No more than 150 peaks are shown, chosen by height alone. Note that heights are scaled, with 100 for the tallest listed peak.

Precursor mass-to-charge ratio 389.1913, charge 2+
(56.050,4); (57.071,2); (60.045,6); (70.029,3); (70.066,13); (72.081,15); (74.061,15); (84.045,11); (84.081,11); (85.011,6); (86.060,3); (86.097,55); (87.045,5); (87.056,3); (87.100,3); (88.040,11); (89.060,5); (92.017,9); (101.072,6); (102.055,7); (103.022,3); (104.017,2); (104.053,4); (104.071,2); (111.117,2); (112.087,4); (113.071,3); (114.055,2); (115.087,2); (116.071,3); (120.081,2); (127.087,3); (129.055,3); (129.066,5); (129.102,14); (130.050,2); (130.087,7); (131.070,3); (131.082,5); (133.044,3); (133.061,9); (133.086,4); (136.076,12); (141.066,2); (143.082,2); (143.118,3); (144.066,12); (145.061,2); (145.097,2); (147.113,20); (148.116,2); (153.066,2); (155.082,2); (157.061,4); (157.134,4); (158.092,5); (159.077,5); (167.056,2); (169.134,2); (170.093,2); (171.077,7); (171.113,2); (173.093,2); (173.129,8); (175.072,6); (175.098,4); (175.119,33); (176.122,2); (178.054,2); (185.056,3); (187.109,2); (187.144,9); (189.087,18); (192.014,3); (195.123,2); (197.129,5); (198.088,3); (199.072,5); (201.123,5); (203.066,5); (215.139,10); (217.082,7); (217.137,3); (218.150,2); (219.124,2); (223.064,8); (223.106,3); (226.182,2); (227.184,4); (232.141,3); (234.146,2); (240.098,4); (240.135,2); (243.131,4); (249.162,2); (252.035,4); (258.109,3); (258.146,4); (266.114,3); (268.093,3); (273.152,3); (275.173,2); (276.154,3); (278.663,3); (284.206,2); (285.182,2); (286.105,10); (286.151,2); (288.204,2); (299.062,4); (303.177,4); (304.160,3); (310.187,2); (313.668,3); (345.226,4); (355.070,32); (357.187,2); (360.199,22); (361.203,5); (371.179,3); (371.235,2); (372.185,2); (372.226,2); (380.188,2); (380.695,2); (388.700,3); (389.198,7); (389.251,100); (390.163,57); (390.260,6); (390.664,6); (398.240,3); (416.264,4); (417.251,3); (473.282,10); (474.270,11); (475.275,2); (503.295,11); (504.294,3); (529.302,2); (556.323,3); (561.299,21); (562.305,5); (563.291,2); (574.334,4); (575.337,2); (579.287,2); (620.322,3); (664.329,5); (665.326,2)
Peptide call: DTSGLER
P(correct): 65%
Runners-up: none
Precursor neutral mass: 776.368 Da
What each peak is:
mz,ion
60.05,imm S
74.06,imm T
84.05,imm E-H2O
86.10,imm L/I
87.10,imm L/I 13C
88.04,a1
102.06,imm E
112.09,imm R-NH3
158.09,y1-NH3
175.12,y1
176.12,y1 13C
189.09,a2
199.07,b2-H2O
217.08,b2
240.14,int SGL-H2O
258.15,int SGL
286.11,b3-H2O
286.15,y2-H2O
304.16,y2
380.19,precursor-H2O++
417.25,y3
474.27,y4
475.28,y4 13C
561.30,y5
562.31,y5 13C

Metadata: Source species: Homo sapiens. Proteolysis was carried out with trypsin. Spectra from Q Exactive HF, fragmentation method HCD.